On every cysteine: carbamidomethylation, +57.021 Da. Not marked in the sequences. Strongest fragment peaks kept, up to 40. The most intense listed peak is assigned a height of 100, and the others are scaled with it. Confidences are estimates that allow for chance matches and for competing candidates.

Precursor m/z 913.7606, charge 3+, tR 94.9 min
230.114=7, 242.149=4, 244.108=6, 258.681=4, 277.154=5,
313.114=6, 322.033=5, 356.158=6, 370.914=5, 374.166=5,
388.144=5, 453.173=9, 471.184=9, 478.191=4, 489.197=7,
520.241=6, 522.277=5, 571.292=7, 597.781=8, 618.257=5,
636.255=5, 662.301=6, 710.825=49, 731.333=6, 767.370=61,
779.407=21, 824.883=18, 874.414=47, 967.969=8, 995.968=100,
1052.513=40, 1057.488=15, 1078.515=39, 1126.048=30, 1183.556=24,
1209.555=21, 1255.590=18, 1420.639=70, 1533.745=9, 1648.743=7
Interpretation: TGAGSDFLGWVDLPEHYDKEEFAR
Confidence in the match: near certain, 99%
Modifications: none; Chemical formula: C124H175N31O40; Monoisotopic mass: 2738.2613 Da; Error: -0.5 ppm; Protein: Glucose-6-phosphate isomerase (pgi, P80860); Residues: 38-61; Species: Bacillus subtilis; Observed mass: 2738.260 Da
Peak identities: 522.277 (y4), 779.407 (y6), 1057.488 (y8), 597.781 (y9²⁺), 662.301 (y10²⁺), 1420.639 (y11), 710.825 (y11²⁺), 1533.745 (y12), 767.370 (y12²⁺), 1648.743 (y13), 824.883 (y13²⁺), 874.414 (y14²⁺), 995.968 (y16²⁺), 1052.513 (y17²⁺), 1126.048 (y18²⁺), 1183.556 (y19²⁺), 1255.590 (y21²⁺), 230.114 (b3), 374.166 (b5), 489.197 (b6), 636.255 (b7), 520.241 (y8-H2O²⁺), 356.158 (b5-H2O), 471.184 (b6-H2O), 618.257 (b7-H2O), 731.333 (b8-H2O), 244.108 (GW internal)

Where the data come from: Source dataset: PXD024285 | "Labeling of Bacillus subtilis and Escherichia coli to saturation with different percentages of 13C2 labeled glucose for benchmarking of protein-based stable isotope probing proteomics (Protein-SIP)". Species listed for the study: Escherichia coli and Bacillus subtilis subsp. subtilis 6051-HGW. Recorded for this sample: strain: ATCC 6051; material: cells; medium: Bacillus minimal medium with glucose; treatment: glucose-2-13C labeling; dose: 0% 13C2 glucose (natural abundance). The peptides come from proteins digested with trypsin. Acquisition: HCD on Q Exactive Plus.